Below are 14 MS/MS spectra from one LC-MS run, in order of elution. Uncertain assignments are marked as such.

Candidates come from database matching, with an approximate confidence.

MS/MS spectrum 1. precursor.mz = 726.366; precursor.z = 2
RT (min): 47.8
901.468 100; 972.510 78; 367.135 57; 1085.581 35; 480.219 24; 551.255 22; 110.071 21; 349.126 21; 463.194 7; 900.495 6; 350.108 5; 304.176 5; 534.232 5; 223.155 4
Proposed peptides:
1) DNHLAPGQ(+0.98)QTTLR 45%
2) DNHLAPGQQ(+0.98)TTLR 40%
These differ only in where the modification sits.
Identified fragments under the best match: 110.071 immonium H; 349.126 b3-H2O; 350.108 b3-NH3; 367.135 b3; 463.194 b4-NH3; 480.219 b4; 534.232 b5-NH3; 551.255 b5; 901.468 y8; 972.510 y9; 1085.581 y10

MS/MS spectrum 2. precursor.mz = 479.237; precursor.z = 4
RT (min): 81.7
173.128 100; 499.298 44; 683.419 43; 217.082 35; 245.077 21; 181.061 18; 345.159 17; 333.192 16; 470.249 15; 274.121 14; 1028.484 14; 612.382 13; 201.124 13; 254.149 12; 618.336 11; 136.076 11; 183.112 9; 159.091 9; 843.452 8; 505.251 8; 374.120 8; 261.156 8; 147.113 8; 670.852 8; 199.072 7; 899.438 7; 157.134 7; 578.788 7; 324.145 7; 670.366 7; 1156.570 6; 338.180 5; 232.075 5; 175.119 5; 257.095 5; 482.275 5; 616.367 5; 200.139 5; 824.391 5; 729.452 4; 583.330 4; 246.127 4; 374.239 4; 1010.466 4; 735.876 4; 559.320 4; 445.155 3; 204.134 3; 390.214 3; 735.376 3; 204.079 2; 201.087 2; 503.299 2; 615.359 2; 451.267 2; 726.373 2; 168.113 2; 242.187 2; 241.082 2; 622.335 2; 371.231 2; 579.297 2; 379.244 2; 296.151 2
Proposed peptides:
1) SLDEEAIKEN(+0.98)NSIHWK 60%
2) SLDEEAIKENN(+0.98)SIHWK 35%
These differ only in where the modification sits.
Identified fragments under the best match: 147.113 y1; 159.091 immonium W; 173.128 a2; 183.112 b2-H2O; 201.124 b2; 333.192 y2; 338.180 int. SIH; 371.231 int. IKE; 374.120 int. DEE; 445.155 int. DEEA; 470.249 y3; 578.788 y9++; 583.330 y4; 670.366 y5; 670.852 y11++; 726.373 y12-H2O++; 735.376 y12++; 735.876 y12++ isotope; 899.438 y7; 1010.466 y8-H2O; 1028.484 y8; 1156.570 y9

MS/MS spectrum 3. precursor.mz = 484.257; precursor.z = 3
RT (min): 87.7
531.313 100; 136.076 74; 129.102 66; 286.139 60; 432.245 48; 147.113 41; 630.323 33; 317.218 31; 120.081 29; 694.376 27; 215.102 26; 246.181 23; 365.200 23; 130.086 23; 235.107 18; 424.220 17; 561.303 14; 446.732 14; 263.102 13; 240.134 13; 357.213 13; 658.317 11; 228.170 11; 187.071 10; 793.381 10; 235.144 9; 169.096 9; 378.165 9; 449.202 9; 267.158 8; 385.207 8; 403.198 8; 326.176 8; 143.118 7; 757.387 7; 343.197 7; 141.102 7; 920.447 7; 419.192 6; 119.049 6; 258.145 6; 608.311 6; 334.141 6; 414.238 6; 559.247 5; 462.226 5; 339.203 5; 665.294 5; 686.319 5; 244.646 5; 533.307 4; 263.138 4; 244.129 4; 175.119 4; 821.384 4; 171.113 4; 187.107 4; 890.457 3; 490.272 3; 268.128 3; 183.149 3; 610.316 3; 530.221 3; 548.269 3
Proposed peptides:
1) VKDFAN(-17.03)VYVDAVK 75%
Identified fragments: 120.081 immonium F; 129.102 y1-H2O; 130.086 y1-NH3; 136.076 immonium Y; 143.118 int. AV-CO; 147.113 y1; 171.113 int. AV; 187.071 int. DA; 187.107 int. VD-CO; 215.102 int. VD; 228.170 b2; 235.107 int. DF-CO; 235.144 int. VY-CO; 244.129 int. KD; 246.181 y2; 263.102 int. DF; 263.138 int. VY; 268.128 int. AN(-17.03)V; 286.139 int. VDA; 317.218 y3; 334.141 int. DFA; 343.197 b3; 378.165 int. YVD; 385.207 int. VDAV; 414.238 y4-H2O; 432.245 y4; 449.202 int. YVDA; 531.313 y5; 533.307 a5; 561.303 b5; 630.323 a6; 658.317 b6; 694.376 y6; 757.387 b7; 890.457 y8; 920.447 b8

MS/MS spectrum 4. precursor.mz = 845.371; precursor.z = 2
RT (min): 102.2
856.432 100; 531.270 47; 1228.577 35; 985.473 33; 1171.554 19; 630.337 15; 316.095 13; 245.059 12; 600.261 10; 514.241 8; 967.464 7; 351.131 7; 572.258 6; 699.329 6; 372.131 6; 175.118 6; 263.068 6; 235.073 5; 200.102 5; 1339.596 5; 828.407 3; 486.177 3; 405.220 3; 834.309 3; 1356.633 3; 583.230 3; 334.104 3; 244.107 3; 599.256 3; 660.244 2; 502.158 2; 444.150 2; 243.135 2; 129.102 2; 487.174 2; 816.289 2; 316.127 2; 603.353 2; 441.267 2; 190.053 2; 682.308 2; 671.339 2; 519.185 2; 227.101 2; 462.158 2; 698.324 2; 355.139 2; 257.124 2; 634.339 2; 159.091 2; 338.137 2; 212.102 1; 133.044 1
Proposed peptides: none found

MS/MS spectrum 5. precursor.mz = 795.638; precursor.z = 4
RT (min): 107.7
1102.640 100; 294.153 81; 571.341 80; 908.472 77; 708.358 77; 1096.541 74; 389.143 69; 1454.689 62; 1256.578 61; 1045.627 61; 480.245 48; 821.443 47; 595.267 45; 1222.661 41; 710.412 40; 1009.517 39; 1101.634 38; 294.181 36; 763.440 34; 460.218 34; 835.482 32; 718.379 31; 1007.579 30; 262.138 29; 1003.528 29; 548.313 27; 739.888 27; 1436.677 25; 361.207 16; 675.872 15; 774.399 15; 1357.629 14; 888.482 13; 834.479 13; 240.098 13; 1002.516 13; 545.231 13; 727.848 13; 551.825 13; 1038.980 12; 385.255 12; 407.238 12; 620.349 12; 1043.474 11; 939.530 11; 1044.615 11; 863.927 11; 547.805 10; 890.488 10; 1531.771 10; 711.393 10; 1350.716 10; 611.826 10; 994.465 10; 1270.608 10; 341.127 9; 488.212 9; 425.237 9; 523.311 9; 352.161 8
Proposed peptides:
1) GHVLFRPTVSQQQSC(+57.02)PTC(+57.02)STSLLN(+0.98)GEFK 99%
Residues whose order the peaks leave open: G1-V3, F5-R6, P7-V9, S14-C15, G25-E26, F27-K28
Identified fragments: 294.153 b3; 294.181 y2; 407.238 b4; 480.245 y4; 547.805 b10++; 595.267 y5; 611.826 b11++; 675.872 b12++; 708.358 y6; 710.412 b6; 727.848 y13++; 739.888 b13++; 774.399 b14-H2O++; 821.443 y7; 890.488 b8-H2O; 908.472 y8; 1007.579 b9; 1009.517 y9; 1043.474 y18++; 1096.541 y10; 1222.661 b11; 1256.578 y11; 1350.716 b12; 1357.629 y12; 1436.677 y13-H2O; 1454.689 y13

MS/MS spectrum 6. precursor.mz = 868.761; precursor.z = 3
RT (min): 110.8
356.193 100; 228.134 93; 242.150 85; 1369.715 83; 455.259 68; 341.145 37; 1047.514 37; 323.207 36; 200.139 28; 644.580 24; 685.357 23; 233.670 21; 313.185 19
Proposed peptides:
1) (+43.01)-AIQVYYNPDQPPKPGMIDSATQK 40%
Identified fragments: 200.139 a2; 228.134 b2; 242.150 int. IQ; 323.207 int. PPK; 341.145 int. PDQ; 356.193 b3; 455.259 b4; 685.357 y13++; 1047.514 y10; 1369.715 y13

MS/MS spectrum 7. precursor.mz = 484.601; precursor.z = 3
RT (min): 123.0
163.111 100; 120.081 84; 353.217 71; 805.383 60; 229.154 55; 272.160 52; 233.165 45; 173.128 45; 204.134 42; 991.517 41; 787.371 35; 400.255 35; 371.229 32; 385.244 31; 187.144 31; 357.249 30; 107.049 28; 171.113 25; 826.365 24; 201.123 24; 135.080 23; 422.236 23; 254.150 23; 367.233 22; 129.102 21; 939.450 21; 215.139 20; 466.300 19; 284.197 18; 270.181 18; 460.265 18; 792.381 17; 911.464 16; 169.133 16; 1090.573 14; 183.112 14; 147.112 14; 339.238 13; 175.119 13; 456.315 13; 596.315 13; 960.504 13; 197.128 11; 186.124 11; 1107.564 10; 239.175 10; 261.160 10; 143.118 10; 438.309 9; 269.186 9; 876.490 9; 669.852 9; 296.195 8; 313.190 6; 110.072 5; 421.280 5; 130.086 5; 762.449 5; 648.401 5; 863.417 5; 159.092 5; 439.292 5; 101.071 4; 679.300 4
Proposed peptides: unassigned

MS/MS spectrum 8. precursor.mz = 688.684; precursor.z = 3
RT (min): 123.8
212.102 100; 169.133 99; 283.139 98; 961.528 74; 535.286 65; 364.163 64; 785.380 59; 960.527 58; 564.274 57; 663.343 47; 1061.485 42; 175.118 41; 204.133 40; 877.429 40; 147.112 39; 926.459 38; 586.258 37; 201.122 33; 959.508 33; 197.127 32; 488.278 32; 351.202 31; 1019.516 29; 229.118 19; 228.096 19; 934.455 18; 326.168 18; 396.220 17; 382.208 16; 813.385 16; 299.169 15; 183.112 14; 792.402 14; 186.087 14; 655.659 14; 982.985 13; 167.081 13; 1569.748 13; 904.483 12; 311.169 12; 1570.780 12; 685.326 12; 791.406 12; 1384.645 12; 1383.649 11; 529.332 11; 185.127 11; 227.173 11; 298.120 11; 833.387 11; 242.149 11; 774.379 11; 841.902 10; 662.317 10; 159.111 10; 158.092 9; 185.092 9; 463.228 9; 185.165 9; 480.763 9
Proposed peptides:
1) VPNAISVNDEVLQVTVC(+57.02)GK with a sodium ion in place of a proton (+21.982 Da); the site is not settled 90%
Identified fragments: 147.112 y1; 169.133 a2; 197.127 b2; 204.133 y2; 283.139 int. PNA; 299.169 int. NAI; 311.169 b3; 364.163 y3; 382.208 b4; 396.220 int. PNAI; 463.228 y4; 564.274 y5; 655.659 y18+++; 663.343 y6; 774.379 y7-NH3; 785.380 y14++; 791.406 y7; 841.902 y15++; 877.429 y16++; 904.483 y8; 934.455 y17++; 982.985 y18++; 1061.485 b10; 1383.649 y12; 1384.645 b13-NH3; 1569.748 y14

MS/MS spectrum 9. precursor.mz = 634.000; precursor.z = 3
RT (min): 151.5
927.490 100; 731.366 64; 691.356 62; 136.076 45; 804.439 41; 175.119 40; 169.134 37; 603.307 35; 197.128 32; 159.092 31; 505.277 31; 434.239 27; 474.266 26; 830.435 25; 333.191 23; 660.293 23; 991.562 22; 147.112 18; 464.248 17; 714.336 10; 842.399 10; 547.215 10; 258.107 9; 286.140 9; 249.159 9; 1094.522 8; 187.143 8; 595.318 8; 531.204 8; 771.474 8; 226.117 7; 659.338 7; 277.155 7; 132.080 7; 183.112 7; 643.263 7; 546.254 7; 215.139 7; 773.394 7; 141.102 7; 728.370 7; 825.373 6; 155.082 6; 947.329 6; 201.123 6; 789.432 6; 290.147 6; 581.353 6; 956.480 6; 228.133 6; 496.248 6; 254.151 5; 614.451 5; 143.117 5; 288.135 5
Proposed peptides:
1) NPN(+0.98)GYLLSLPVQELADR 85%
2) N(+0.98)PNGYLLSLPVQELADR 10%
These differ only in where the modification sits.
Residues whose order the peaks leave open: N1-Y5, L7-L9, L14-A15
Identified fragments under the best match: 136.076 immonium Y; 169.134 int. PV-CO; 175.119 y1; 183.112 int. LS-H2O; 197.128 int. PV; 201.123 int. LS; 228.133 int. VQ; 249.159 int. YL-CO; 258.107 int. QE; 277.155 int. YL; 290.147 y2; 464.248 y8++; 474.266 y4; 546.254 int. PN(+0.98)GYL; 547.215 b5; 603.307 y5; 659.338 int. PN(+0.98)GYLL; 660.293 b6; 714.336 y6-NH3; 731.366 y6; 830.435 y7; 842.399 b8-H2O; 927.490 y8; 956.480 b9-NH3

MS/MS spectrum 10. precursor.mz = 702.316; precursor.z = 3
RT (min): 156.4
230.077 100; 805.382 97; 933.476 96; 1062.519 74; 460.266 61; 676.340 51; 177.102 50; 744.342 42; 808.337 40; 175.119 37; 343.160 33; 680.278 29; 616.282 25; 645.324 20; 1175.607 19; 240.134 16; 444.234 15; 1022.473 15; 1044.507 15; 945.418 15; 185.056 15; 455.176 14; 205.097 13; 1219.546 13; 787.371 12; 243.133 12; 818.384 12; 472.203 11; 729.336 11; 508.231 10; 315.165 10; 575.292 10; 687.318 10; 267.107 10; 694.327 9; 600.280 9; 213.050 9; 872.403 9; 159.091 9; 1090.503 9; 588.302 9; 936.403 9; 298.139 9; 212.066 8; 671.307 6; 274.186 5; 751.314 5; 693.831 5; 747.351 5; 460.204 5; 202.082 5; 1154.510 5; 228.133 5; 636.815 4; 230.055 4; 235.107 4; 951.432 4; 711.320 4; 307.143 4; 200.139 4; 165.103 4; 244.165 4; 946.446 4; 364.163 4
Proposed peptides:
1) GFFSFVHEAFQGAGDM(+15.99)WR 80%
2) GFFSFVHEAFQGAGDMW(+15.99)R 20%
These differ only in where the modification sits.
Identified fragments under the best match: 159.091 immonium W; 175.119 y1; 177.102 a2; 205.097 b2; 444.234 y3-CH4SO; 508.231 y3; 616.282 y5-CH4SO; 680.278 y5; 687.318 y6-CH4SO; 744.342 y7-CH4SO; 751.314 y6; 808.337 y7; 872.403 y8-CH4SO; 936.403 y8; 951.432 b8; 1022.473 b9; 1090.503 y10-CH4SO; 1154.510 y10; 1219.546 y11-CH4SO

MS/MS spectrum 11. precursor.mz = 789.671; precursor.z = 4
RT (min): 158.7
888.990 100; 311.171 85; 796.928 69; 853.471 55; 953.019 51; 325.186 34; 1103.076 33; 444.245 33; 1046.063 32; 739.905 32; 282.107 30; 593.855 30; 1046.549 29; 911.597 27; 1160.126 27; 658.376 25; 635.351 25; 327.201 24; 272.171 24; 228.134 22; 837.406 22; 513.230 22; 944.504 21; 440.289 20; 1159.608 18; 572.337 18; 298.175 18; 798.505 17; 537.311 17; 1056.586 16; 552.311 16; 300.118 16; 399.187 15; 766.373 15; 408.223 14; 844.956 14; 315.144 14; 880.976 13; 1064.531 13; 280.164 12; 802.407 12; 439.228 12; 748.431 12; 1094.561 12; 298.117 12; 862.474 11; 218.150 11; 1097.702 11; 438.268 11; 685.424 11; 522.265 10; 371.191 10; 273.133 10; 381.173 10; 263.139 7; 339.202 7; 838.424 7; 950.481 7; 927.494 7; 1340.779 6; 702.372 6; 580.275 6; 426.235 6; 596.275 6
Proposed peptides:
1) DSPVNPNILNWQALNYEINGYVVIRPR selected as M+1 99%
Residues whose order the peaks leave open: D1-P3, P6-I8, N19-R25, P26-R27
Identified fragments: 228.134 int. NI; 263.139 int. YV; 272.171 y2; 282.107 b3-H2O; 300.118 b3; 311.171 int. PVN; 315.144 int. WQ; 325.186 int. PNI; 371.191 a4; 381.173 b4-H2O; 399.187 b4; 408.223 int. PVNP; 438.268 int. PNIL; 439.228 int. NPNI; 513.230 b5; 522.265 int. PVNPN; 537.311 y9++; 552.311 int. PNILN; 593.855 y10++; 635.351 int. PVNPNI; 658.376 y11++; 739.905 y12++; 796.928 y13++; 837.406 b8; 844.956 y14-NH3++; 853.471 y14++; 888.990 y15++; 944.504 y16-NH3++; 950.481 b9; 953.019 y16++; 1046.063 y17++; 1056.586 y9-NH3; 1064.531 b10; 1094.561 y18-NH3++; 1103.076 y18++; 1159.608 y19++

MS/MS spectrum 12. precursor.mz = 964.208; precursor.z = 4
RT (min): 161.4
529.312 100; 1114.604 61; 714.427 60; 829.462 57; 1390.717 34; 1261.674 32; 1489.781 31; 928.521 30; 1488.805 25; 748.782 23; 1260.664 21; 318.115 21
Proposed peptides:
1) GMEEYLSPVHLC(+57.02)TTWESSSGIVEFWVN(+0.98)GKPWVK 90%
Residues whose order the peaks leave open: G1-E3, E4-I21, G28-K29, P30-K33
Identified fragments: 318.115 b3; 529.312 y4; 714.427 y6; 829.462 y7; 928.521 y8; 1114.604 y9; 1261.674 y10; 1390.717 y11; 1489.781 y12

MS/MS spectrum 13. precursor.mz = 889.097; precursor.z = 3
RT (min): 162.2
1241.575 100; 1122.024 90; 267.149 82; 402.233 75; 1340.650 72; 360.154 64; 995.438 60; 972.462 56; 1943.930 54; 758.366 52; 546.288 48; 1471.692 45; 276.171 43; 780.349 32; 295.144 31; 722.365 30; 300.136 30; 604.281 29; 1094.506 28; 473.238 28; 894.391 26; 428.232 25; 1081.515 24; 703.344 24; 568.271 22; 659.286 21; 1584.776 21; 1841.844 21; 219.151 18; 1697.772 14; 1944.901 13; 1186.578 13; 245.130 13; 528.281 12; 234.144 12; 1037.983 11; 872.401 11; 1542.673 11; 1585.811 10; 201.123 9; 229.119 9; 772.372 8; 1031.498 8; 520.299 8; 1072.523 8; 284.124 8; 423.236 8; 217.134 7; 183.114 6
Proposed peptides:
1) FFKPAMPFDLMVFVTNPDGSPASK and a sodium ion in place of a proton (+21.982 Da), position not fixed by the fragments 90%
Identified fragments: 183.114 int. VT-H2O; 201.123 int. VT; 217.134 int. PF-CO; 229.119 int. DL; 234.144 y2; 245.130 int. PF; 267.149 a2; 276.171 int. FK; 295.144 b2; 300.136 int. PAM; 360.154 int. PFD; 402.233 y4; 423.236 b3; 428.232 int. KPAM; 473.238 int. PFDL; 528.281 y6-H2O; 546.288 y6; 604.281 int. PFDLM; 659.286 int. PAMPFD; 703.344 int. PFDLMV; 722.365 b6; 780.349 y8; 894.391 y9; 972.462 y18++; 995.438 y10; 1037.983 y19++; 1081.515 b9; 1094.506 y11; 1122.024 y21++; 1241.575 y12; 1340.650 y13; 1471.692 y14; 1584.776 y15; 1943.930 y18

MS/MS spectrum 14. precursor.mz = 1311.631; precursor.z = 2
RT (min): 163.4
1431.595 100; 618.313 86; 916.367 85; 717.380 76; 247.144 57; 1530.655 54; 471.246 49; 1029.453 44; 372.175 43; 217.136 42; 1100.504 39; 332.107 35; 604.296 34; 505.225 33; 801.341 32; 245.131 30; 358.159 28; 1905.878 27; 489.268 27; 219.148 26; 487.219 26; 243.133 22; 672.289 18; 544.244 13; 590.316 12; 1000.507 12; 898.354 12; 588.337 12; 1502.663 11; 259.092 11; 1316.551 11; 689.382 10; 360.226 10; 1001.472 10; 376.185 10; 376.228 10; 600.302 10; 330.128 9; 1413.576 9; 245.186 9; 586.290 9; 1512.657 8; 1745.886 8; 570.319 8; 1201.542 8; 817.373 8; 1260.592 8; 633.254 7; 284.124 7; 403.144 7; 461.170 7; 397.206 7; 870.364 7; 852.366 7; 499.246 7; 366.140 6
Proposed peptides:
1) FVIEEVPGELM(+15.99)QEDLATDDVMLL 85%
Residues whose order the peaks leave open: F1-V2, P7-E9, L10-D18, D19-V20
Identified fragments: 219.148 a2; 245.186 y2; 247.144 b2; 284.124 int. PGE; 330.128 int. DDV; 332.107 int. TDD; 358.159 int. EEV; 360.226 b3; 372.175 int. IEE; 376.228 y3; 397.206 int. PGEL; 403.144 int. ATDD; 461.170 int. DDVM; 471.246 int. VIEE; 489.268 b4; 544.244 int. PGELM(+15.99); 590.316 y5; 600.302 b5-H2O; 618.313 b5; 689.382 a6; 717.380 b6; 1000.507 b9; 1905.878 y17

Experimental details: For digestion, trypsin was used. Acquired on Q Exactive Plus.